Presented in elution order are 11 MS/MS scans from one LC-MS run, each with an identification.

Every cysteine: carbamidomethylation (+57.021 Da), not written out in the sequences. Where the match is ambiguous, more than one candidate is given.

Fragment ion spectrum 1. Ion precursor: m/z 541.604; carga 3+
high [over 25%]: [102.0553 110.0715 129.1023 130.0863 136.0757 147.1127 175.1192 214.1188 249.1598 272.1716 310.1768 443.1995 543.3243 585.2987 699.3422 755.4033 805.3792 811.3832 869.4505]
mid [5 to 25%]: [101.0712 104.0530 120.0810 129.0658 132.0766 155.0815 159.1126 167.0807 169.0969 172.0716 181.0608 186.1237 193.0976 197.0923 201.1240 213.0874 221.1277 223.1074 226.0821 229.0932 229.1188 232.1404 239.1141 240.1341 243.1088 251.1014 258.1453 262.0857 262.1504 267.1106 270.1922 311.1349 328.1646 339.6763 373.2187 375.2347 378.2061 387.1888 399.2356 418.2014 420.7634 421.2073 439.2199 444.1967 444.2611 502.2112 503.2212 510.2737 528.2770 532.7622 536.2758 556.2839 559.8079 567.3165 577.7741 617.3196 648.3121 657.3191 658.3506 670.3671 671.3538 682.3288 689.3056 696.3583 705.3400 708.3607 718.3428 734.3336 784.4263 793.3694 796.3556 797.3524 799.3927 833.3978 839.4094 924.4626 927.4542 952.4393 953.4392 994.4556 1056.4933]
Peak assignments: 147.1127 (y1 +K), 310.1768 (y2 +Y), 439.2199 (y3 +E), 567.3165 (y4 +K), 696.3583 (y5 +E), 811.3832 (y6 +D), 924.4626 (y7 +L), 270.1922 (b2 +RL), 399.2356 (b3 +E), 528.2770 (b4 +E), 585.2987 (b5 +G), 699.3422 (b6 +N), 927.4542 (b8 +LD), 1056.4933 (b9 +E), 657.3191 (b11++ +KE), 129.1023 (y1-H2O), 130.0863 (y1-NH3), 421.2073 (y3-H2O), 339.6763 (y5-H2O++), 793.3694 (y6-H2O), 648.3121 (b11-H2O++), 387.1888 (EKE internal), 502.2112 (DEKE internal), 102.0553 (immonium E), 136.0757 (immonium Y)
Peptide candidates:
#1 RLEEGNLDEKEYK: high

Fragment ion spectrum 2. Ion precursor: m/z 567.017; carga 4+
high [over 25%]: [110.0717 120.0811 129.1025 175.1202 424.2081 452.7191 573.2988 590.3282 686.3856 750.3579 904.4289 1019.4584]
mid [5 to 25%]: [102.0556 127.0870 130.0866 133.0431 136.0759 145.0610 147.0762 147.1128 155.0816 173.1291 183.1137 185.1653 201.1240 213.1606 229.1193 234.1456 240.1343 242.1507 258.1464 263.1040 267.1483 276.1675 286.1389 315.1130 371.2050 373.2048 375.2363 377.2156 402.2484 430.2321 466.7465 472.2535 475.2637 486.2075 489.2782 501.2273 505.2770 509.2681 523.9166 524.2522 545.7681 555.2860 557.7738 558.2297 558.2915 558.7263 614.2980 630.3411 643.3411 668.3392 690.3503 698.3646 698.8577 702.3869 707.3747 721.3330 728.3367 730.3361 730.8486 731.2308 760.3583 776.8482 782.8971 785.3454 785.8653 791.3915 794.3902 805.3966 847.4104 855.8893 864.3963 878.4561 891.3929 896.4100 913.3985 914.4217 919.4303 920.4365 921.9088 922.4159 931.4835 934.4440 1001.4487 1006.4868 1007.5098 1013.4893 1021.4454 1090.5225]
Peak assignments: 175.1202 (y1 +R), 377.2156 (y3 +TT), 505.2770 (y4 +Q), 668.3392 (y5 +Y), 805.3966 (y6 +H), 934.4440 (y7 +E), 1090.5225 (y9 +GV), 545.7681 (y9++), 614.2980 (y10++ +H), 728.3367 (y12++ +NN), 523.9166 (y14+++ +GG), 864.3963 (y16++ +GT), 921.9088 (y17++ +D), 276.1675 (b2 +KF), 776.8482 (y14-NH3++), 855.8893 (y16-NH3++), 913.3985 (y17-NH3++), 1021.4454 (b10-NH3), 102.0556 (immonium E), 110.0717 (immonium H), 120.0811 (immonium F), 136.0759 (immonium Y), 524.2522 (y14+++ isotope), 922.4159 (y17++ isotope)
Peptide candidates:
#1 KFFDGTGGNNHGVEHYQTTR: high

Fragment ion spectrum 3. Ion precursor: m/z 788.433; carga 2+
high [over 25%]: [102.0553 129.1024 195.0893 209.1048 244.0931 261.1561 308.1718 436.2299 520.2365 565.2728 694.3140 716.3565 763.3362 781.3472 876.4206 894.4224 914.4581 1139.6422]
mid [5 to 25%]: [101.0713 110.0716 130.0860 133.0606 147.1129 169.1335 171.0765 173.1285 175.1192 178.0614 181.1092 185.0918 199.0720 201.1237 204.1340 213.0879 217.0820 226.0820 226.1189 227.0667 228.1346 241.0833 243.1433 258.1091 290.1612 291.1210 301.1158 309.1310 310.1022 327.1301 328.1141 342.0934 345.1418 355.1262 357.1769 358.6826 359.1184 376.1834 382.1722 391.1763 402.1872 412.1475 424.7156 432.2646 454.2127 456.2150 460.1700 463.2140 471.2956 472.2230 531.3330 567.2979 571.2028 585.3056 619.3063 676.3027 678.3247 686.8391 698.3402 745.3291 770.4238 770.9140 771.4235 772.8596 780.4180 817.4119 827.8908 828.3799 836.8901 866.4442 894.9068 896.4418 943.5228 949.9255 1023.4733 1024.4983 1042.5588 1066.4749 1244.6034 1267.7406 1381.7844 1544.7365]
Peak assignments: 175.1192 (y1 +R), 943.5228 (y9), 1139.6422 (y11 +PV), 1267.7406 (y12 +K), 1381.7844 (y13 +N), 195.0893 (b2 +GH), 309.1310 (b3 +N), 291.1210 (b3-H2O), 110.0716 (immonium H)
Peptide candidates:
#1 GHNKPVTALALSPDR: fairly high

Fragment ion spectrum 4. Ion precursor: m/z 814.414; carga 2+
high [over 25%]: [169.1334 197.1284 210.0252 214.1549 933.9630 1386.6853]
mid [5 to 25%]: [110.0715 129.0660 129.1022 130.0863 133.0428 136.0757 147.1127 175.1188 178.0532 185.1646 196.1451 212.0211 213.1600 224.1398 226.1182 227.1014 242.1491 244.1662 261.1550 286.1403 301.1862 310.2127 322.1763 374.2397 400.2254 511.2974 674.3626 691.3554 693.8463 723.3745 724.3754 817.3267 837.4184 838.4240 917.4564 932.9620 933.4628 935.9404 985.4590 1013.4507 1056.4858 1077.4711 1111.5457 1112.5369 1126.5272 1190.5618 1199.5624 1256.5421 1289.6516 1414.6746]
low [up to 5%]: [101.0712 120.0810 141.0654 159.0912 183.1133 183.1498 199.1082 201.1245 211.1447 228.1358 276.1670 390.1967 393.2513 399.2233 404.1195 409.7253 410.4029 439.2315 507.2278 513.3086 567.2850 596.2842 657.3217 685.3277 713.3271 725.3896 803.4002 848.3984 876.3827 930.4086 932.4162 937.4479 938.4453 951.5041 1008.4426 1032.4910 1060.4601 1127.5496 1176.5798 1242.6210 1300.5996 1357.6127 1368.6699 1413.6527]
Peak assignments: 147.1127 (y1 +K), 261.1550 (y2 +N), 374.2397 (y3 +I), 511.2974 (y4 +H), 674.3626 (y5 +Y), 803.4002 (y6 +E), 917.4564 (y7 +N), 1077.4711 (y8 +C), 1190.5618 (y9 +I), 1386.6853 (y11 +PV), 693.8463 (y11++), 242.1491 (b2 +QI), 129.1022 (y1-H2O), 130.0863 (y1-NH3), 1060.4601 (y8-NH3), 1368.6699 (y11-H2O), 685.3277 (y11-NH3++), 224.1398 (b2-H2O), 322.1763 (b3-NH3), 937.4479 (b8-NH3), 101.0712 (a1), 214.1549 (a2), 310.2127 (IPV internal), 713.3271 (PVICNE internal), 110.0715 (immonium H), 133.0428 (immonium C(cam)), 136.0757 (immonium Y)
Peptide candidates:
#1 QIPVICNEYHINK: high
Probably co-isolated: VLGGTSCINGVQYTR (2+), giving 175.1188 (y1), 213.1600 (b2), 276.1670 (y2), 439.2315 (y3), 567.2850 (y4), 723.3745 (y6), 837.4184 (y7)

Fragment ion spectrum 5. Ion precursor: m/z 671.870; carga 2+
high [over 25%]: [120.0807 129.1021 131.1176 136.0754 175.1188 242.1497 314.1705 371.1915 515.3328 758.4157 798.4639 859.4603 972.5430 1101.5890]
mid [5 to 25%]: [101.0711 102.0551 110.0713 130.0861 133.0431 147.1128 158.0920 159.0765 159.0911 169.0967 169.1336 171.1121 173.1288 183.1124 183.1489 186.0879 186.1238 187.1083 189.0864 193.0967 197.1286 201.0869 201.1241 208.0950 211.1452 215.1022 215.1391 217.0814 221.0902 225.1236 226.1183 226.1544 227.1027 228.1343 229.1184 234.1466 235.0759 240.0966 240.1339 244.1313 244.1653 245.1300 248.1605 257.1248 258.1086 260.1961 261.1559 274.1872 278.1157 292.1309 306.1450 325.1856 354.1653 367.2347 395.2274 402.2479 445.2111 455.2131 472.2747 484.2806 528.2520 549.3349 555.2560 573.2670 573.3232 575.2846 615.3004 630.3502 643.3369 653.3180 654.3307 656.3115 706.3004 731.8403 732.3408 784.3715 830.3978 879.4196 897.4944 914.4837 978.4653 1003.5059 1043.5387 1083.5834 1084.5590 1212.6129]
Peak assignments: 175.1188 (y1 +R), 274.1872 (y2 +V), 402.2479 (y3 +Q), 515.3328 (y4 +I), 630.3502 (y5 +D), 758.4157 (y6 +Q), 859.4603 (y7 +T), 972.5430 (y8 +L), 1101.5890 (y9 +E), 242.1497 (b2 +IQ), 371.1915 (b3 +E), 484.2806 (b4 +L), 158.0920 (y1-NH3), 1083.5834 (y9-H2O), 1084.5590 (y9-NH3), 1212.6129 (y10-NH3), 225.1236 (b2-NH3), 354.1653 (b3-NH3), 101.0711 (immonium Q), 102.0551 (immonium E)
Peptide candidates:
#1 IQELTQDIQVR: high

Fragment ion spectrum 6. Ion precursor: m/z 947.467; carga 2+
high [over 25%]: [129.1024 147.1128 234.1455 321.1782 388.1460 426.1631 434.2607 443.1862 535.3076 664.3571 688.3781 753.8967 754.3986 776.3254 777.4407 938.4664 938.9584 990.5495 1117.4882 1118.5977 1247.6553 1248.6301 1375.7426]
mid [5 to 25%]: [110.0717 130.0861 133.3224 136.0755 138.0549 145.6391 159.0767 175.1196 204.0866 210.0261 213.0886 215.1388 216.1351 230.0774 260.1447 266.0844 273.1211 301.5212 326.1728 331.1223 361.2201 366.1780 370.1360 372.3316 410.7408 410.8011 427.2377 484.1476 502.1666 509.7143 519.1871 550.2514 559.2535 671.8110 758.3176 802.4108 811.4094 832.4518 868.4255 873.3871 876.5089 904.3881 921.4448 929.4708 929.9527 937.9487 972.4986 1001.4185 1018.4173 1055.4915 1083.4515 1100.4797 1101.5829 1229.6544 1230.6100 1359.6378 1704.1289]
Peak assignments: 147.1128 (y1 +K), 234.1455 (y2 +S), 321.1782 (y3 +S), 434.2607 (y4 +L), 535.3076 (y5 +T), 664.3571 (y6 +E), 777.4407 (y7 +L), 876.5089 (y8 +V), 990.5495 (y9 +N), 1118.5977 (y10 +Q), 1247.6553 (y11 +E), 1375.7426 (y12 +K), 688.3781 (y12++), 753.8967 (y13++ +M), 811.4094 (y14++ +D), 868.4255 (y15++ +N), 159.0767 (b2 +GT), 273.1211 (b3 +N), 388.1460 (b4 +D), 519.1871 (b5 +M), 776.3254 (b7 +KE), 904.3881 (b8 +Q), 1018.4173 (b9 +N), 509.7143 (b9++), 1117.4882 (b10 +V), 559.2535 (b10++), 1359.6378 (b12 +LE), 129.1024 (y1-H2O), 130.0861 (y1-NH3), 216.1351 (y2-H2O), 1101.5829 (y10-NH3), 1229.6544 (y11-H2O), 1230.6100 (y11-NH3), 802.4108 (y14-H2O++), 370.1360 (b4-H2O), 502.1666 (b5-NH3), 758.3176 (b7-H2O), 1001.4185 (b9-NH3), 1100.4797 (b10-NH3), 550.2514 (b10-H2O++), 671.8110 (b12-NH3++), 938.4664 (p-H2O++), 938.9584 (p-NH3++), 215.1388 (TL internal), 230.0774 (ND internal), 260.1447 (MK internal), 754.3986 (y13++ isotope)
Peptide candidates:
#1 GTNDMKEQNVLETLSSK: high

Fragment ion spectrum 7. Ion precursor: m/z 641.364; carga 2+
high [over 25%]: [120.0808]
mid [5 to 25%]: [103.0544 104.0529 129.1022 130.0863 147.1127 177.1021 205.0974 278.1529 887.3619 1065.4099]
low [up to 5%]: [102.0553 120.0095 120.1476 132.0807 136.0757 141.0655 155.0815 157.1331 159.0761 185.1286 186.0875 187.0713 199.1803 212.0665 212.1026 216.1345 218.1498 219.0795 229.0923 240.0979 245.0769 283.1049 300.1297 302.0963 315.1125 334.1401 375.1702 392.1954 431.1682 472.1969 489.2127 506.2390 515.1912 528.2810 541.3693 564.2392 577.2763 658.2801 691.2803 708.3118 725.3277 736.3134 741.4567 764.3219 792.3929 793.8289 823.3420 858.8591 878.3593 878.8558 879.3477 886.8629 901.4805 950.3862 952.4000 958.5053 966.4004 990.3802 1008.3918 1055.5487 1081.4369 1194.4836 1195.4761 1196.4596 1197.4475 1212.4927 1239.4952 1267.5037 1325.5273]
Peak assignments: 147.1127 (y1 +K), 218.1498 (y2 +A), 541.3693 (y5 +PLL), 741.4567 (y7 +AE), 901.4805 (y8 +C), 958.5053 (y9 +G), 1055.5487 (y10 +P), 528.2810 (y10++), 129.1022 (y1-H2O), 130.0863 (y1-NH3), 199.1803 (a2), 102.0553 (immonium E)
Peptide candidates:
#1 ILPGCAEPLLAK: fairly high
Probably co-isolated: FGEDAERYEDMANNMK (3+), giving 205.0974 (b2), 278.1529 (y2), 334.1401 (b3), 392.1954 (y3), 506.2390 (y4), 577.2763 (y5), 708.3118 (y6), 823.3420 (y7)

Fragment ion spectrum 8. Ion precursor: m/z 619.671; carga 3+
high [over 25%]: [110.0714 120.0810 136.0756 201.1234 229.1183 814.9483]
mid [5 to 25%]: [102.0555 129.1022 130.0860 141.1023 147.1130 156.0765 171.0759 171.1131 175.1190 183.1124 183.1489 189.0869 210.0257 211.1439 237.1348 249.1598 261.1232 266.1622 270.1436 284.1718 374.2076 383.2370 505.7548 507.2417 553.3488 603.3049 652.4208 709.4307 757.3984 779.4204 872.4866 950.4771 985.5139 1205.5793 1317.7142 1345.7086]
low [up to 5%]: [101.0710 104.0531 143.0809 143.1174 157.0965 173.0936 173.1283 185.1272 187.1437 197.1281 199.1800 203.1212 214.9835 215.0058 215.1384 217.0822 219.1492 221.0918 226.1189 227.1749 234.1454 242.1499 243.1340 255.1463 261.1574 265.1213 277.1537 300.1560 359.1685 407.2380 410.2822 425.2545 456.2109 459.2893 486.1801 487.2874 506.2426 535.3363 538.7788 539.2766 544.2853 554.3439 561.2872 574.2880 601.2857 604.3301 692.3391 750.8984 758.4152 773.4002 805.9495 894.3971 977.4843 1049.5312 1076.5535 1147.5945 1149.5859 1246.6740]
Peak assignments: 147.1130 (y1 +K), 284.1718 (y2 +H), 383.2370 (y3 +V), 553.3488 (y5 +AV), 652.4208 (y6 +V), 709.4307 (y7 +G), 872.4866 (y8 +Y), 779.4204 (y14++), 814.9483 (y15++ +A), 229.1183 (b2 +DL), 300.1560 (b3 +A), 407.2380 (b7++), 985.5139 (b9 +GD), 1205.5793 (b11 +YG), 603.3049 (b11++), 129.1022 (y1-H2O), 130.0860 (y1-NH3), 266.1622 (y2-H2O), 805.9495 (y15-H2O++), 201.1234 (a2), 143.1174 (IG-CO internal), 157.0965 (GV internal), 171.1131 (IG internal), 183.1489 (PI-CO internal), 185.1272 (LA internal), 211.1439 (PI internal), 221.0918 (YG internal), 237.1348 (VH internal), 110.0714 (immonium H), 120.0810 (immonium F), 136.0756 (immonium Y)
Peptide candidates:
#1 DLAFRPIGDYGVAVVHK: high

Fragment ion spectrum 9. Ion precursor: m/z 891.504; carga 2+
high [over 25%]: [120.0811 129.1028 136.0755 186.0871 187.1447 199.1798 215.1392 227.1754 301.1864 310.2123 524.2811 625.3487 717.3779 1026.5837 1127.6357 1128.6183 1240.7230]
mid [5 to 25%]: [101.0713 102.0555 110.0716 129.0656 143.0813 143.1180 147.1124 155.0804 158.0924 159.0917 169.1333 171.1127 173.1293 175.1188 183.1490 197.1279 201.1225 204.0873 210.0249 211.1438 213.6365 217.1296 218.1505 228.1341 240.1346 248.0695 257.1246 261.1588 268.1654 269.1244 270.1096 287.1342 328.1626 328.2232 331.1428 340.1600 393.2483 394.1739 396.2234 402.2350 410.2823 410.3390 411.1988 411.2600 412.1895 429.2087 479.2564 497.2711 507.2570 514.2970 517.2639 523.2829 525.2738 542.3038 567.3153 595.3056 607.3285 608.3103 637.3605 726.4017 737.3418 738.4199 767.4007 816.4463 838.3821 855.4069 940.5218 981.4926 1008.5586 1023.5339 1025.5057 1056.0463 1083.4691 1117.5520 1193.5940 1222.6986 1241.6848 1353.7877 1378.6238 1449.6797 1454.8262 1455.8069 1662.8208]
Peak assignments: 147.1124 (y1 +K), 301.1864 (y3 +PG), 402.2350 (y4 +T), 517.2639 (y5 +D), 717.3779 (y7 +SL), 816.4463 (y8 +V), 1026.5837 (y10 +PL), 1127.6357 (y11 +T), 1240.7230 (y12 +L), 1353.7877 (y13 +I), 1454.8262 (y14 +T), 143.0813 (b2 +AA), 328.1626 (b4 +GQ), 429.2087 (b5 +T), 542.3038 (b6 +I), 129.1028 (y1-H2O), 1008.5586 (y10-H2O), 1222.6986 (y12-H2O), 411.1988 (b5-H2O), 412.1895 (b5-NH3), 524.2811 (b6-H2O), 525.2738 (b6-NH3), 637.3605 (b7-H2O), 738.4199 (b8-H2O), 514.2970 (a6), 257.1246 (AGQ internal), 269.1244 (GQT-H2O internal), 287.1342 (GQT internal), 310.2123 (PLV internal), 328.2232 (TIL internal), 411.2600 (TPLV internal), 101.0713 (immonium Q)
Peptide candidates:
#1 AAGQTILTPLVSLDTPGK: high

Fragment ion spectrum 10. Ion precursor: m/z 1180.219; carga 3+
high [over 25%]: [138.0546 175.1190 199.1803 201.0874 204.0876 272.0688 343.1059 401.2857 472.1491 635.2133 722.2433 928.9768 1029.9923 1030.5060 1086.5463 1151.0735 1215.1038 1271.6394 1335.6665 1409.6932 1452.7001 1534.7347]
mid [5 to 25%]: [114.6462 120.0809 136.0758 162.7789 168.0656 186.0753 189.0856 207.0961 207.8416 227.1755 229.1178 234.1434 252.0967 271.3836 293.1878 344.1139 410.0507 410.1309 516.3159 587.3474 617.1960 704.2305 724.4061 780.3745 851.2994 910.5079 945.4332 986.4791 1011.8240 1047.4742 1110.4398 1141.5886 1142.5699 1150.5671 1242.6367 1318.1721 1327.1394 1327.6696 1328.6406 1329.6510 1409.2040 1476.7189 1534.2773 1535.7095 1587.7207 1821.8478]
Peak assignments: 175.1190 (y1 +R), 401.2857 (y3 +LI), 516.3159 (y4 +D), 587.3474 (y5 +A), 724.4061 (y6 +H), 910.5079 (y8 +SV), 1141.5886 (y11 +GSS), 1242.6367 (y12 +T), 1329.6510 (y13 +S), 928.9768 (y17++), 986.4791 (y18++ +D), 1029.9923 (y19++ +S), 1086.5463 (y20++ +L), 1150.5671 (y21++ +Q), 1215.1038 (y22++ +E), 1271.6394 (y23++ +I), 1335.6665 (y24++ +Q), 1409.2040 (y25++ +F), 1452.7001 (y26++ +S), 1534.2773 (y27++ +Y), 272.0688 (b2 +[Gln->pyro-Glu]-QC), 343.1059 (b3 +A), 472.1491 (b4 +E), 635.2133 (b5 +Y), 722.2433 (b6 +S), 1110.4398 (b9 +FQI), 1327.1394 (y24-NH3++), 617.1960 (b5-H2O), 704.2305 (b6-H2O), 851.2994 (b7-H2O), 189.0856 (ST internal), 199.1803 (LI-CO internal), 201.0874 (AE internal), 227.1755 (LI internal), 229.1178 (DL internal), 120.0809 (immonium F), 136.0758 (immonium Y), 1151.0735 (y21++ isotope)
Peptide candidates:
#1 [Gln->pyro-Glu]-QCAEYSFQIEQLSDRLEESTGSSSVHADLIR: high

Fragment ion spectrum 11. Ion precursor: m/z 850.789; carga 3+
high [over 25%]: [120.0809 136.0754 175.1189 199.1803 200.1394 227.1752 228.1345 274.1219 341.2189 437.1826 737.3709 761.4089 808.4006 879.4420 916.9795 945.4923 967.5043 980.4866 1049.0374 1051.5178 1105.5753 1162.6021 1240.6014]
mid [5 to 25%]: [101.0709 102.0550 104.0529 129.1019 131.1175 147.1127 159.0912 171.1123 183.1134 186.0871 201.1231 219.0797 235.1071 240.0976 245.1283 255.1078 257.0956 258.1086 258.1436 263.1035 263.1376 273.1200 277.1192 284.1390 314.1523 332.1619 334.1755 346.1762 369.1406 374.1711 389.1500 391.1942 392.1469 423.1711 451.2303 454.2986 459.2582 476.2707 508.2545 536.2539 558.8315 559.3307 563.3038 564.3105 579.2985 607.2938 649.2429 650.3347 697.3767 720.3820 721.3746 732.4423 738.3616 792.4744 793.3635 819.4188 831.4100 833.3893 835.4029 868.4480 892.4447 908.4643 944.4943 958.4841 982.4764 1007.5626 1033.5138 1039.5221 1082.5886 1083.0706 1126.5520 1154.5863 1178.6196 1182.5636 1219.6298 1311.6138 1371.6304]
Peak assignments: 175.1189 (y1 +R), 732.4423 (y6), 558.8315 (y9++ +ERV), 761.4089 (y12++ +EFE), 868.4480 (y14++ +VD), 916.9795 (y15++ +P), 967.5043 (y16++ +T), 1049.0374 (y17++ +Y), 1105.5753 (y18++ +L), 1162.6021 (y19++ +N), 227.1752 (b2 +IL), 341.2189 (b3 +N), 454.2986 (b4 +L), 958.4841 (b16++), 908.4643 (y15-NH3++), 199.1803 (a2), 392.1469 (DEF internal), 102.0550 (immonium E), 120.0809 (immonium F), 136.0754 (immonium Y), 559.3307 (y9++ isotope)
Peptide candidates:
#1 ILNLYTPVDEFEERVPISFIR: high
Probably co-isolated: LCYVALDFEQEMATAASSSSLEK (3+), giving 147.1127 (y1), 274.1219 (b2), 437.1826 (b3), 476.2707 (y4), 536.2539 (b4), 563.3038 (y5), 607.2938 (b5), 650.3347 (y6), 737.3709 (y7), 808.4006 (y8), 835.4029 (b7), 879.4420 (y9), 980.4866 (y10), 982.4764 (b8), 1182.5636 (y12), 1311.6138 (y13)

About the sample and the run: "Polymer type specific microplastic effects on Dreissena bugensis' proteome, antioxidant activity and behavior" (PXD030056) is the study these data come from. The sample was prepared from Dreissena rostriformis bugensis. Experimental condition: material: digestive gland. Enzymatic digestion was performed using trypsin. Run on Q Exactive HF-X.